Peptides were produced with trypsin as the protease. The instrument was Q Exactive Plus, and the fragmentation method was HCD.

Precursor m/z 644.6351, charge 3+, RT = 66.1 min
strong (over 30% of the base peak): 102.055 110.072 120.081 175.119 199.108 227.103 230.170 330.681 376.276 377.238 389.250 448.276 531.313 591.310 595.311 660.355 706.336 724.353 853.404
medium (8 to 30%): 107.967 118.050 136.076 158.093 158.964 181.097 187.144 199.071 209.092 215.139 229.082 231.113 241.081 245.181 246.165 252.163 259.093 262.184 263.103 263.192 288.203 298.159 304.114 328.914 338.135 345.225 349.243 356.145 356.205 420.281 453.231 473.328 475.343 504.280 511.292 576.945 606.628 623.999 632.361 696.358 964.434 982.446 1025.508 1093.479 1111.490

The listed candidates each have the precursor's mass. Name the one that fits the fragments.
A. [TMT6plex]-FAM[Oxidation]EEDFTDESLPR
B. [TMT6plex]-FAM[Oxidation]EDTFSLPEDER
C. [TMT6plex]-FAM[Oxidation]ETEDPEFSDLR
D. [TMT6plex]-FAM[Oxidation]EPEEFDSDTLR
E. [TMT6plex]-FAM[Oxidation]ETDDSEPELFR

Choice D, [TMT6plex]-FAM[Oxidation]EPEEFDSDTLR. Count of matched b and y ions: 6 for A, 5 for B, 6 for C, 13 for D and 5 for E.

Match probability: 0.99
What each peak is:
102.055: imm(E)
120.081: imm(F)
158.093: y1-NH3
175.119: y1
187.144: internal-TL-CO
199.108: internal-EP-CO
209.092: internal-EP-H2O
215.139: internal-TL
227.103: internal-EP
230.170: cleaved tag
241.081: internal-EE-H2O
259.093: internal-EE
263.103: internal-FD
288.203: y2
304.114: internal-SDT
338.135: internal-EPE-H2O
349.243: a1
356.145: internal-EPE
377.238: b1
389.250: y3
420.281: a2
448.276: b2
504.280: y4
531.313: b3-CH4SO
591.310: y5
595.311: b3
660.355: b4-CH4SO
696.358: a4
706.336: y6
724.353: b4
853.404: y7
964.434: y8-H2O
982.446: y8
1093.479: y9-H2O
1111.490: y9